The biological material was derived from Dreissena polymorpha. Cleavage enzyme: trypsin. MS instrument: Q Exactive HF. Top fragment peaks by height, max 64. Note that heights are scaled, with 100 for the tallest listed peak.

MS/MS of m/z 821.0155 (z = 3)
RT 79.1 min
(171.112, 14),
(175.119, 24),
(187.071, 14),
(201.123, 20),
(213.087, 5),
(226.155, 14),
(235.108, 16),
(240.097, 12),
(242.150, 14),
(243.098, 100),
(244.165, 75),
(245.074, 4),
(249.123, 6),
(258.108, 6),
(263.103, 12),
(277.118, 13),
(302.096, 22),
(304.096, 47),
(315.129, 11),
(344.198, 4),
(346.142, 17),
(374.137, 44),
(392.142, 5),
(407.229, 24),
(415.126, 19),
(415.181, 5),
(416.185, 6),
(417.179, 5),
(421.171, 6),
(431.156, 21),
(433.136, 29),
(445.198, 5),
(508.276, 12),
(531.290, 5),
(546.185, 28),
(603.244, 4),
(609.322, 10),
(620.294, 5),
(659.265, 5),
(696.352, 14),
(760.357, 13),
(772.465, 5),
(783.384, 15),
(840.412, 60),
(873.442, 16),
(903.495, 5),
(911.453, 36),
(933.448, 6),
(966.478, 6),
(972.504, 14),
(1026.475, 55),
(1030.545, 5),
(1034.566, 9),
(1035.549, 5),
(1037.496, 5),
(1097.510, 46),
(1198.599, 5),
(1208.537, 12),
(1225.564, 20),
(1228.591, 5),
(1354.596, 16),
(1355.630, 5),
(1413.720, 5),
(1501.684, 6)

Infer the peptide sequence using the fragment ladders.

For precursor m/z 821.0155 and charge 3+: neutral mass 2460.025 Da.

y series, reading in from the C-terminus, initial value water plus a proton (19.018):
y2 244.165: +225.147 = a gap that fits K + P (order open)
y3 407.229: +163.064 = Y
y4 508.276: +101.047 = T
y5 609.322: +101.046 = T
y6 696.352: +87.030 = S
y7 783.384: +87.032 = S
y8 840.412: +57.028 = G
y9 911.453: +71.041 = A
y10 1026.475: +115.022 = D
y11 1097.510: +71.035 = A
y12 1225.564: +128.054 = Q
y13 1354.596: +129.032 = E
y14 1501.684: +147.088 = F
Taking the last y ion from MH+ leaves 959.35 = a gap of unknown composition

b ladder as read from the N-terminus, with a proton (1.007) as the base:
b2 243.098: +242.091 = a gap that fits N + Q (order open)
b3 374.137: +131.039 = M
b4 431.156: +57.019 = G
b5 546.185: +115.029 = D
b6 659.265: +113.080 = L/I

Between the cleavages of b 659.265 and y 1501.684, by the precursor mass: 301.09 = a gap that fits D + W (order open)

Combined: {242.091}MGDL{301.09}FEQADAGSSTTY{225.147}. These steps give only the mass of each gap. L stands for leucine or isoleucine, which have the same mass.

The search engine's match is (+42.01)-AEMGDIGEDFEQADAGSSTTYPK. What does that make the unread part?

Gap 242.091 -> (+42.01)-AE (242.090)
Gap 301.09 -> GED (301.091)
Gap 225.147 -> PK (225.148)
Total: 2460.027 Da calculated, 2460.025 Da from the precursor.

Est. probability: 0.99
Explained peaks:
m/z 243.098: b2
m/z 244.165: y2
m/z 840.412: y8
m/z 1026.475: y10
m/z 304.096: internal MGD
m/z 1097.510: y11
m/z 374.137: b3
m/z 911.453: y9
m/z 433.136: internal EMGD
m/z 546.185: b5
m/z 407.229: y3
m/z 302.096: internal GED
m/z 431.156: b4
m/z 1225.564: y12
m/z 346.142: a3
m/z 235.108: internal DF-CO
m/z 1354.596: y13
m/z 783.384: y7
m/z 696.352: y6
m/z 187.071: internal GE
m/z 226.155: y2-H2O
m/z 171.112: internal IG
m/z 277.118: internal FE
m/z 1208.537: y12-NH3
m/z 263.103: internal DF
m/z 240.097: internal EQ-H2O
m/z 508.276: y4
m/z 315.129: internal QAD
m/z 609.322: y5
m/z 258.108: internal EQ
m/z 249.123: internal FE-CO
m/z 1501.684: y14
m/z 415.181: internal DIGE
m/z 659.265: b6
m/z 417.179: internal MGDI
m/z 392.142: internal EDF